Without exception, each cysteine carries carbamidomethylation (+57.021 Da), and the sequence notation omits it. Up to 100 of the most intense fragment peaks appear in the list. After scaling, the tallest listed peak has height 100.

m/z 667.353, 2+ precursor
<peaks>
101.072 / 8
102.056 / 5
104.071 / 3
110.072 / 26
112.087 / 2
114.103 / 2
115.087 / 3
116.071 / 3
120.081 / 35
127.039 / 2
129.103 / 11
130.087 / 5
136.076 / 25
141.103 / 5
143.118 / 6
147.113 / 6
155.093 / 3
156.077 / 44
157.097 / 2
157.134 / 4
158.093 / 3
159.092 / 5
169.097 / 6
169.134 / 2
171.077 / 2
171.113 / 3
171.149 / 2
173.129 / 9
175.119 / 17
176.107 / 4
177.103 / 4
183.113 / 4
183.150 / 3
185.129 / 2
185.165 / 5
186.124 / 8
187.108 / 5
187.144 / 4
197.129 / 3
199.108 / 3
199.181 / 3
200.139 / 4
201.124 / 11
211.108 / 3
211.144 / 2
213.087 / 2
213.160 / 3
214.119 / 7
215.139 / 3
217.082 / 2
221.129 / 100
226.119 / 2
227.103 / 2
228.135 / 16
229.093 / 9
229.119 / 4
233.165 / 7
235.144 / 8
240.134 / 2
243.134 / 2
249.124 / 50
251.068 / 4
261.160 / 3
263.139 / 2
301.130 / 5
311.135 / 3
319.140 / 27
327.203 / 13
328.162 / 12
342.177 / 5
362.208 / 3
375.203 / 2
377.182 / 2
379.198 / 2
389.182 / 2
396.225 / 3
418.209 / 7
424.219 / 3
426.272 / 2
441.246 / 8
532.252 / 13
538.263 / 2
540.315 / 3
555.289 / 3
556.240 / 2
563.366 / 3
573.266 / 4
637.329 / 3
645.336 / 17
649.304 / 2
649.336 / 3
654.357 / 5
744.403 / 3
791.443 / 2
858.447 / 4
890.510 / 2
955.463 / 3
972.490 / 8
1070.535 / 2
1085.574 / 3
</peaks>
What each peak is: Imm-H 110.072, Imm-F 120.081, Imm-Y 136.076, y(1) 156.077, internal-VI-CO 185.165, internal-NV-CO 186.124, internal-IN-CO 200.139, internal-VI 213.160, internal-NV 214.119, a(2) 221.129, internal-IN 228.135, internal-NN 229.093, internal-FI-CO 233.165, internal-VY-CO 235.144, b(2) 249.124, internal-FI 261.160, internal-VY 263.139, y(2)-H2O 301.130, y(2) 319.140, internal-NVI 327.203, internal-NNV 328.162, internal-INN 342.177, b(3) 362.208, internal-FIN 375.203, internal-NVY 377.182, y(3) 418.209, internal-VINV 426.272, internal-INNV 441.246, y(4) 532.252, b(5)-NH3 573.266, y(5) 645.336, y(6) 744.403, y(7) 858.447, y(8)-NH3 955.463, y(8) 972.490, y(9) 1085.574
Top candidate: TFINNVINVYH (confidence 99%)
Mods: none | Chemical formula: C62H92N16O17 | Calculated mass: 1332.6826 Da | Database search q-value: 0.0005 | Protein: nitroreductase FRM2 (FRM2, P37261) | Residues: 183-193 | Taxon: Saccharomyces cerevisiae | Observed mass: 1332.691 Da | Order not fixed by the main ion series: T1-F2

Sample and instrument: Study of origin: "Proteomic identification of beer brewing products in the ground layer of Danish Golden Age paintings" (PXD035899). Sample conditions: material: painting ground layer (canvas). Digest: trypsin. Run on Q Exactive HF, fragmented with HCD.